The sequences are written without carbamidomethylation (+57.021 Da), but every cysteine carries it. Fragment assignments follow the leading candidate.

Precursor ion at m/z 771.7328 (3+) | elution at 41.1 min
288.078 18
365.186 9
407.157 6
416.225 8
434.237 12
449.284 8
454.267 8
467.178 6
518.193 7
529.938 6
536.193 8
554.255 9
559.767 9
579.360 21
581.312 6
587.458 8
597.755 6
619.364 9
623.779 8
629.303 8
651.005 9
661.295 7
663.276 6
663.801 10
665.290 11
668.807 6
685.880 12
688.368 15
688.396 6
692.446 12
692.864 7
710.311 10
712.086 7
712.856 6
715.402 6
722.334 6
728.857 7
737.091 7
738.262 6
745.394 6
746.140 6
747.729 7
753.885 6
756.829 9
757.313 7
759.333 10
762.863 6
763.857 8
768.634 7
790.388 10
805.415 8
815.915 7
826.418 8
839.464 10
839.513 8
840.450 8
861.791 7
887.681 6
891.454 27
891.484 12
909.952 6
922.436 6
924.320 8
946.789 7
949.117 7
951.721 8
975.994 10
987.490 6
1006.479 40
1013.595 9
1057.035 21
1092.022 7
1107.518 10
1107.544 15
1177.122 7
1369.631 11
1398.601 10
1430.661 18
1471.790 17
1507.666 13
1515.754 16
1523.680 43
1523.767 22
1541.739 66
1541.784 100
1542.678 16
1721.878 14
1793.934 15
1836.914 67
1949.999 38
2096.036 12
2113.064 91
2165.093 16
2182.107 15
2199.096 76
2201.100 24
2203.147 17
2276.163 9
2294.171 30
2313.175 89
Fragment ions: y4 = 579.360, y5 +I = 692.446, y6 +F = 839.513, y11(2+) = 685.880, y12 +T = 1471.790, y14 +SY = 1721.878, y15 +D = 1836.914, y16 +L = 1949.999, y17 +Y = 2113.064, y17(2+) = 1057.035, y15-H2O(2+) = 909.952, y17-NH3 = 2096.036, b12-H2O = 1369.631, prec = 2313.175, internal-DSYT = 467.178
Peptide: ISYLDSYTKDNSSFILYKR, very strong, 99%
Theoretical neutral mass: 2312.1689 Da
Precursor mass error: +3.3 ppm
Intensity explained: 28%
Backbone bonds with an ion: 9 of 18
Looks chimeric with: DGDFTDSGELAWTK, charge 2, m/z 771.34; its peaks: b7 = 738.262, y8 = 891.454, b9 = 924.320, y9 = 1006.479

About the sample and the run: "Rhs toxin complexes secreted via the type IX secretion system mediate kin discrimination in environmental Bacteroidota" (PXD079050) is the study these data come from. The sample was taken from Chryseobacterium nematophagum. Sample details: material: culture supernatant (secreted proteins); genotype: wild type; time: overnight culture; extract: TCA precipitation. Digestion protease: trypsin. Measurements were performed with timsTOF HT as the instrument.